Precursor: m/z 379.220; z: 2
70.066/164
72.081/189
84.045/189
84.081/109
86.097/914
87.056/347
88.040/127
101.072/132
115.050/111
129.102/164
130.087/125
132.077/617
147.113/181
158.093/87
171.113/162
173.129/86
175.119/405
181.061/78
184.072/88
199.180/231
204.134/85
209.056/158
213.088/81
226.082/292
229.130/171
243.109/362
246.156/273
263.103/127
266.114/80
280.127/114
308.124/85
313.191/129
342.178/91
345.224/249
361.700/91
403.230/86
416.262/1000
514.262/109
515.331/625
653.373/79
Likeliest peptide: NQVAVAR
How sure: confident
Next best: nothing close
Bonds covered: 5 of 6
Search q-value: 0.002
Protein: Putative phospholipase B-like 2 (F09B12.3, O62146)
Position in protein: 79-85
Precursor neutral mass: 756.425 Da
Residues whose order the peaks leave open: N1-Q2
Identified fragments: 72.08 is Imm-V; 84.05 is Imm-Q-NH3; 87.06 is a1; 101.07 is Imm-Q; 158.09 is y1-NH3; 171.11 is int VA; 175.12 is y1; 226.08 is b2-NH3; 229.13 is y2-NH3; 243.11 is b2; 246.16 is y2; 342.18 is b3; 345.22 is y3; 416.26 is y4; 515.33 is y5

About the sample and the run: Species in the dataset: Caenorhabditis elegans and Homo sapiens. Peptides were produced with trypsin as the protease. Peptides were fragmented with HCD and the spectra were recorded on Q Exactive HF.